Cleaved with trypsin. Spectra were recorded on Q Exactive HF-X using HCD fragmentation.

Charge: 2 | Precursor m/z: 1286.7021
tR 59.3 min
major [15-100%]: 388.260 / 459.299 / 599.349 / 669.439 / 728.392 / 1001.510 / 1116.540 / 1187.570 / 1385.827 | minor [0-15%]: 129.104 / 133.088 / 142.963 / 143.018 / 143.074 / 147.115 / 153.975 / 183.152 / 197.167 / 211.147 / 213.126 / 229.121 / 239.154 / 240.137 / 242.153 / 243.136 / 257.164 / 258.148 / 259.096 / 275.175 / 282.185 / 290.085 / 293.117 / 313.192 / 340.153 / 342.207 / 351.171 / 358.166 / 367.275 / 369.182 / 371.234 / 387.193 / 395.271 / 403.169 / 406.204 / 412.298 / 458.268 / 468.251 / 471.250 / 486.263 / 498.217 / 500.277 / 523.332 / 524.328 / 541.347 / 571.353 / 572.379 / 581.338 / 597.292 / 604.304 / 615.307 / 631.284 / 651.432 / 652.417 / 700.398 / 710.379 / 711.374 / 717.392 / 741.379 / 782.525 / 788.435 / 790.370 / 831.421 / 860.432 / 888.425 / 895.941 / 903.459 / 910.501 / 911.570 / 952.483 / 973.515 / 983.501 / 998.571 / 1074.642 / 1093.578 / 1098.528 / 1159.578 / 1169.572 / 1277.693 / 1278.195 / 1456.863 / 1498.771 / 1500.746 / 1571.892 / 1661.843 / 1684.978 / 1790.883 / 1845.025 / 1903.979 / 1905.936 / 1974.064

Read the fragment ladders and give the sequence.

Precursor: m/z 1286.7021; charge: 2+; neutral mass: 2571.390 Da.

y ladder from the C-terminus, baseline water + proton = 19.018:
y1 147.115: +128.097 = K
y2 275.175: +128.060 = Q
y3 388.260: +113.085 = L/I
y4 459.299: +71.039 = A
y5 572.379: +113.080 = L/I
y6 669.439: +97.060 = P
y7 782.525: +113.086 = L/I
y8 911.570: +129.045 = E
y9 1074.642: +163.072 = Y
y 1385.827: +311.185 = a gap (residues unknown)
y 1456.863: +71.036 = A
y 1571.892: +115.029 = D
y 1684.978: +113.086 = L/I
y 1845.025: +160.047 = C(+57.02)
y 1974.064: +129.039 = E
Remaining mass between the last y ion and MH+: 598.33 = a gap (residues unknown)

b-ion ladder, read starting at the N-terminus, from a single proton (1.007):
b2 258.148: +257.141 = perhaps E + K, or R + T (order unknown)
b3 387.193: +129.045 = E
b4 486.263: +99.070 = V
b5 599.349: +113.086 = L/I
b6 728.392: +129.043 = E
b7 888.425: +160.033 = C(+57.02)
b8 1001.510: +113.085 = L/I
b9 1116.540: +115.030 = D
b10 1187.570: +71.030 = A
b 1498.771: +311.201 = a gap (residues unknown)
b 1661.843: +163.072 = Y
b 1790.883: +129.040 = E
b 1903.979: +113.096 = L/I

From these steps alone: [257.141]EVLEC(+57.02)LDA[311.201]YELPLALQK. L stands for leucine or isoleucine, which have the same mass.

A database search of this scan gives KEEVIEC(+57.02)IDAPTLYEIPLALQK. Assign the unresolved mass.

257.141 Da is KE, whose residues add up to 257.138.
311.201 Da is PTL, whose residues add up to 311.185.
Peptide mass: 2571.351 Da (calculated).

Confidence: 99%
Marked peaks: 129.10 (y1-H2O); 147.12 (y1); 183.15 (internal IP-CO); 211.15 (internal IP); 229.12 (internal EV); 240.14 (b2-H2O); 242.15 (internal LQ); 243.14 (internal IE); 257.16 (y2-H2O); 258.15 (b2); 259.10 (internal EE); 275.18 (y2); 282.19 (internal PLA); 290.09 (internal EC(+57.02)); 293.12 (internal YE); 313.19 (internal ALQ); 340.15 (internal EEV-H2O); 342.21 (internal EVI); 358.17 (internal EEV); 369.18 (b3-H2O); 371.23 (y3-NH3); 387.19 (b3); 388.26 (y3); 395.27 (internal IPLA); 403.17 (internal IEC(+57.02)); 406.20 (internal LYE); 458.27 (a4); 459.30 (y4); 468.25 (b4-H2O); 471.25 (internal EEVI); 486.26 (b4); 523.33 (internal PLALQ); 571.35 (a5); 572.38 (y5); 581.34 (b5-H2O); 599.35 (b5); 604.30 (internal PTLYE); 652.42 (y6-NH3); 669.44 (y6); 700.40 (a6); 710.38 (b6-H2O); 717.39 (internal PTLYEI); 728.39 (b6); 741.38 (b13-NH3 2+); 782.53 (y7); 831.42 (b14 2+); 860.43 (a7); 888.43 (b7); 895.94 (b15 2+); 911.57 (y8); 952.48 (b16 2+); 973.52 (a8); 983.50 (b8-H2O); 1001.51 (b8); 1074.64 (y9); 1098.53 (b9-H2O); 1116.54 (b9); 1159.58 (a10); 1169.57 (b10-H2O); 1187.57 (b10); 1277.69 (prec-H2O 2+); 1278.20 (prec-NH3 2+); 1385.83 (y12); 1456.86 (y13); 1498.77 (b13); 1571.89 (y14); 1661.84 (b14); 1684.98 (y15); 1790.88 (b15); 1845.03 (y16); 1903.98 (b16); 1974.06 (y17)